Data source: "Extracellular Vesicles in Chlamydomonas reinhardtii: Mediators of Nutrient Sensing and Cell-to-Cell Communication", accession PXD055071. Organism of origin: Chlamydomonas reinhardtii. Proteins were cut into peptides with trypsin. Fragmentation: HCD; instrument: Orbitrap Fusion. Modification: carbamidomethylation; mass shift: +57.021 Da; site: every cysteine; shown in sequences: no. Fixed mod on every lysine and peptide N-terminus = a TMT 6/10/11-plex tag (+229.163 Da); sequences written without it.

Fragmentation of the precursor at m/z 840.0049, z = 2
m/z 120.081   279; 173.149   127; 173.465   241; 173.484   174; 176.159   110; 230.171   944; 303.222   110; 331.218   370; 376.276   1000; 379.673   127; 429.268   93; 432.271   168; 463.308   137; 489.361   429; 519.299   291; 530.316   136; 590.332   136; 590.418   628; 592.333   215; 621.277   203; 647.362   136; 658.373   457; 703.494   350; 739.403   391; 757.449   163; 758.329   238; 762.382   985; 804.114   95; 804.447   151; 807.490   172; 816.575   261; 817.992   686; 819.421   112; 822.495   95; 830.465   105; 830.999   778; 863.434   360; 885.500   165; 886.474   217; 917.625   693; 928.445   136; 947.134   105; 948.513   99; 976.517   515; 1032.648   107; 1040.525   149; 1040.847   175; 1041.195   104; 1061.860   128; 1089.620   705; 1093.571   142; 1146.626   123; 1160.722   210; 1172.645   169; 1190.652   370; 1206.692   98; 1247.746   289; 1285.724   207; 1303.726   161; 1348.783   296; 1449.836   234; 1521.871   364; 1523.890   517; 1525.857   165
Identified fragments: 376.276 -> y1; 489.361 -> y2; 590.418 -> y3; 703.494 -> y4; 816.575 -> y5; 917.625 -> y6; 1032.648 -> y7; 1160.722 -> y9; 1247.746 -> y10; 1348.783 -> y11; 331.218 -> b1; 432.271 -> b2; 519.299 -> b3; 590.332 -> b4; 647.362 -> b5; 762.382 -> b6; 863.434 -> b7; 976.517 -> b8; 1089.620 -> b9; 1190.652 -> b10; 1303.726 -> b11; 1172.645 -> b10-H2O; 1285.724 -> b11-H2O; 303.222 -> a1; 830.999 -> p-H2O++; 230.171 -> tag ion
Peptide call: TTSAGDTLLTIK [secure, 99%]
Monoisotopic mass: 1677.9918 Da | Mass error: +2.0 ppm | Share of listed intensity explained: 59% | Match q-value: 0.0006 | Measured neutral mass: 1677.995 Da | Cleavage: one end was not made by the enzyme